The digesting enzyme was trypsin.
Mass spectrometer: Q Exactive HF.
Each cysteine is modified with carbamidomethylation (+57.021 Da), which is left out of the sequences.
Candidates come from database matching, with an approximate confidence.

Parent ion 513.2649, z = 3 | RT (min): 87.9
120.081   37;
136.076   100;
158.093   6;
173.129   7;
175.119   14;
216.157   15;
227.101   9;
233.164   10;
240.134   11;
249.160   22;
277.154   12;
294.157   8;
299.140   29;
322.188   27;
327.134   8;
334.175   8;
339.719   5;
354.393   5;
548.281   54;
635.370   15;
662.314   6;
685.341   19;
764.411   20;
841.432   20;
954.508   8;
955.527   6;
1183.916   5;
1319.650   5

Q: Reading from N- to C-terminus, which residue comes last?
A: Arginine, written R.

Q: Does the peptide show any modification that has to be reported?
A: No, none.

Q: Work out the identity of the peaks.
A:
y1 +R	175.12
y2 +F	322.19
y4 +PE	548.28
y5 +H	685.34
y7 +GV	841.43
y8 +L	954.51
y1-NH3	158.09
b3-H2O	240.13
internal-PE	227.10
internal-LY-CO	249.16
internal-LY	277.15
internal-GVH	294.16
internal-YY-CO	299.14
internal-YY	327.13
internal-YLG	334.18
immonium F	120.08
immonium Y	136.08

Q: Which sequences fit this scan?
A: GSLYYLGVHPEFR
Certainty: 99%